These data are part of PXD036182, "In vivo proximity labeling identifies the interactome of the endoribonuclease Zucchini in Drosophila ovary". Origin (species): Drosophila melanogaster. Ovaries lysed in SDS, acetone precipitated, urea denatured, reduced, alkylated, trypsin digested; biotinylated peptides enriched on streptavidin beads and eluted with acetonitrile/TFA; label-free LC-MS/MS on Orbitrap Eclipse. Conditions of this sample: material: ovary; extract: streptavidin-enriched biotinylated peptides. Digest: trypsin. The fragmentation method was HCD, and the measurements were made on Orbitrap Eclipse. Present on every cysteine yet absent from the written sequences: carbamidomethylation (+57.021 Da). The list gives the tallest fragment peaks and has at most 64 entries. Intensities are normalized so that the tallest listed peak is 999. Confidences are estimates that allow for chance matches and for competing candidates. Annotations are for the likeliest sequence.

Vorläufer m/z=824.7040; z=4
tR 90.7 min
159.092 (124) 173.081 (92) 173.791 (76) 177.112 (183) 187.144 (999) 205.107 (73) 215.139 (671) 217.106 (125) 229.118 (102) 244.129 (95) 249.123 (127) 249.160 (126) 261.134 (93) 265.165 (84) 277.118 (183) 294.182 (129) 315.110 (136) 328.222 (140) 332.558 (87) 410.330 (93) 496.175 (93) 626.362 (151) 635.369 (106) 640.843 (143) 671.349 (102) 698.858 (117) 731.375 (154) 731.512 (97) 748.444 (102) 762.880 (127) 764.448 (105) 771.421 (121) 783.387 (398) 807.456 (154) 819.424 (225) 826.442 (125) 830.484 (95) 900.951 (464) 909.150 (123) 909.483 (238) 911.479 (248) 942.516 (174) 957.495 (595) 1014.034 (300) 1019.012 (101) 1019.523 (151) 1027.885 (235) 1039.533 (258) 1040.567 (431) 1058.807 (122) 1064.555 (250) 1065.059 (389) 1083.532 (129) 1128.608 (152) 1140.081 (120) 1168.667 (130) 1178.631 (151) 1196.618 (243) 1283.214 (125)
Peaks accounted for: {"294.182": "y2", "783.387": "y7", "911.479": "y8", "1039.533": "y9", "640.843": "y11(2+)", "762.880": "y13(2+)", "819.424": "y14(2+)", "900.951": "y15(2+)", "957.495": "y16(2+)", "1014.034": "y17(2+)", "1064.555": "y18(2+)", "1128.608": "y19(2+)", "1283.214": "y22(2+)", "909.150": "y23(3+)", "1027.885": "y26(3+)", "215.139": "b2", "328.222": "b3", "731.375": "b6", "1040.567": "b9", "1168.667": "b10", "635.369": "b11(2+)", "748.444": "b13(2+)", "626.362": "b11-H2O(2+)", "942.516": "b16-NH3(2+)", "187.144": "a2", "229.118": "LD internal", "244.129": "DK internal", "909.483": "y23(3+) isotope", "1065.059": "y18(2+) isotope"}
Proposed peptide: TLLDKCPLVKTIIYIEDQLQKTETTGFK (0.99)
Mods: only the fixed ones
Calculated monoisotopic mass: 3294.7785 Da
Precursor mass error: +2.5 ppm
Matched intensity: 68%
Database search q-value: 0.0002
Measured neutral mass: 3294.787 Da